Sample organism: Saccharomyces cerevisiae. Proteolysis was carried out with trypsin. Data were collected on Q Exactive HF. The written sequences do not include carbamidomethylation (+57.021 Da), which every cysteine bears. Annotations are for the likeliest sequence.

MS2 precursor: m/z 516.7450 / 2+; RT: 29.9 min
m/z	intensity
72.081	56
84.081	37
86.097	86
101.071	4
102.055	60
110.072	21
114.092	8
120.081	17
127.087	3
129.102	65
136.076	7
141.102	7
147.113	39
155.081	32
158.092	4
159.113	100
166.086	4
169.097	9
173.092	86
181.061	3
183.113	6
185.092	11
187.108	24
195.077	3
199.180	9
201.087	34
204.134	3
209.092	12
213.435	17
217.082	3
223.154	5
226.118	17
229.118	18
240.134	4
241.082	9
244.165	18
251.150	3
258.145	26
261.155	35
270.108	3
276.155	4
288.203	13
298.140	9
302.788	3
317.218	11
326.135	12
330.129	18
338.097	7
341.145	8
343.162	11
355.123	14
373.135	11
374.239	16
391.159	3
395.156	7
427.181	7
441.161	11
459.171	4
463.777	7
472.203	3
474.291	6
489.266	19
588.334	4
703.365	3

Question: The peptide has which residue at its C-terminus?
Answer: K, lysine.

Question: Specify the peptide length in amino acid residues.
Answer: Length: 9 residues.

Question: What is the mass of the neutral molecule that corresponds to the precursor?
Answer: It is 1031.475 Da, since (m/z − 1.00728) × 2 gives that value.

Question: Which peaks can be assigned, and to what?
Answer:
m/z 72.081: imm. V
m/z 84.081: imm. K-NH3
m/z 86.097: imm. L/I
m/z 102.055: imm. E
m/z 129.102: y(1)-H2O
m/z 147.113: y(1)
m/z 173.092: a(2)
m/z 201.087: b(2)
m/z 261.155: y(2)
m/z 330.129: b(3)
m/z 343.162: internal DLN
m/z 374.239: y(3)
m/z 459.171: internal EDVD
m/z 489.266: y(4)
m/z 588.334: y(5)
m/z 703.365: y(6)

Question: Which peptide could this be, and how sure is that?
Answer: AEEDVDLNK
Estimated confidence: very high, 99%